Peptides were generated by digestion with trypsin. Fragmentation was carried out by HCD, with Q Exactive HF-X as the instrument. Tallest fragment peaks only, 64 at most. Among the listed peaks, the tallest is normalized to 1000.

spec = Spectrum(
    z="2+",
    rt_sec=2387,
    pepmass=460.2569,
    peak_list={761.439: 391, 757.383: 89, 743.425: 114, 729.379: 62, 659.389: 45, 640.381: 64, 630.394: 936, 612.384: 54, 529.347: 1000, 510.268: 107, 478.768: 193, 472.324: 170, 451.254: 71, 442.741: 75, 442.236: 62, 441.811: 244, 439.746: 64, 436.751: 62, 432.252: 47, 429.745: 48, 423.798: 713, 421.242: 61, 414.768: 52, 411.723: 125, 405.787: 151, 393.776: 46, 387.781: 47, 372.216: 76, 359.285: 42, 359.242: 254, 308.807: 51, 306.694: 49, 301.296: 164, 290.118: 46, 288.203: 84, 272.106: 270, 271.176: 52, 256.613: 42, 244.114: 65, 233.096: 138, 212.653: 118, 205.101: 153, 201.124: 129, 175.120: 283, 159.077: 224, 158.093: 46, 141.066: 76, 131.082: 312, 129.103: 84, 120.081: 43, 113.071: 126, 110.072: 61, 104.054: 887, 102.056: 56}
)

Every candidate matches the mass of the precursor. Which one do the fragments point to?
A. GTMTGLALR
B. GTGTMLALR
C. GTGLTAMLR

GTMTGLALR, listed as A. Compare the matched b and y ions: 9 for A, 6 for B and 4 for C.

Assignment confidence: confident, 99%
Peak identities:
y1 +R: 175.120
y2 +L: 288.203
y3 +A: 359.242
y4 +L: 472.324
y5 +G: 529.347
y6 +T: 630.394
y7 +M: 761.439
b2 +GT: 159.077
b3 +M: 290.118
y1-NH3: 158.093
y2-NH3: 271.176
y6-H2O: 612.384
y6-H2O^2: 306.694
y7-H2O: 743.425
y7-H2O^2: 372.216
b2-H2O: 141.066
b3-H2O: 272.106
a2: 131.082
precursor-H2O^2: 451.254
TM-CO internal: 205.101
TM internal: 233.096
imm M: 104.054